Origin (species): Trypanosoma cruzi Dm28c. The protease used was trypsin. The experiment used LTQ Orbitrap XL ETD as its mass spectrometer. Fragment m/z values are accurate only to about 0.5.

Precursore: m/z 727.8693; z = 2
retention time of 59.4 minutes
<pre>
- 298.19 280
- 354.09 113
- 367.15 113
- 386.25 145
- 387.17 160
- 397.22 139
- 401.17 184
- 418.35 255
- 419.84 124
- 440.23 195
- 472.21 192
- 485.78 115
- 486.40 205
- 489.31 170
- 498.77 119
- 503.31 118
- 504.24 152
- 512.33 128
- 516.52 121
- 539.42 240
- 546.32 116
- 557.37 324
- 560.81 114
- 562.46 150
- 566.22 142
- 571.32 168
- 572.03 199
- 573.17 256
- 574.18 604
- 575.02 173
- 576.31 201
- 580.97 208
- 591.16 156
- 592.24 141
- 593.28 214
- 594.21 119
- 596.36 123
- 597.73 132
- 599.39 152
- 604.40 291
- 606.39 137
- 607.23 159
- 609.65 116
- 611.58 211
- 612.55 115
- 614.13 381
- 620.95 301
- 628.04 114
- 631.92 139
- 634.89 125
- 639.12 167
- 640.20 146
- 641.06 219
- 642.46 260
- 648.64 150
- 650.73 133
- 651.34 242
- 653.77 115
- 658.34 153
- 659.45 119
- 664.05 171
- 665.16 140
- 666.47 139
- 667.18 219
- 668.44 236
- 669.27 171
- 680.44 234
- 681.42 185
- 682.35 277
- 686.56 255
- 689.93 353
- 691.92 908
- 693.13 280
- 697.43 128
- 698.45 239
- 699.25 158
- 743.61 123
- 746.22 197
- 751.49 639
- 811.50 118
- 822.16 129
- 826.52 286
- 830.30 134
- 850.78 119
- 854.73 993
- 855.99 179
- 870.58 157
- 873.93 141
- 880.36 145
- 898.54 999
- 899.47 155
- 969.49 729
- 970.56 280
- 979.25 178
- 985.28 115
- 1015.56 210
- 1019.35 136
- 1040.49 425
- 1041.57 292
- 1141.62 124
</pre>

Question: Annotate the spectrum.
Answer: y8 (898.54) | y9 (969.49) | y7 (751.49) | y10 (1040.49) | b6 (557.37) | y12++ (620.95) | y10 isotope (1041.57) | y6 (604.40) | y9 isotope (970.56) | b3-H2O (298.19) | y4 (418.35) | b6-H2O (539.42) | b5 (486.40) | y5 (489.31) | y8 isotope (899.47) | b4-H2O (397.22)

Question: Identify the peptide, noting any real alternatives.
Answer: VDTVAAFFDAGSVR
Confidence in the match: secure, 99%
Other possibilities: none close

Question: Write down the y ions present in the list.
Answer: y4, y5, y6, y7, y8, y9, y10 and y12.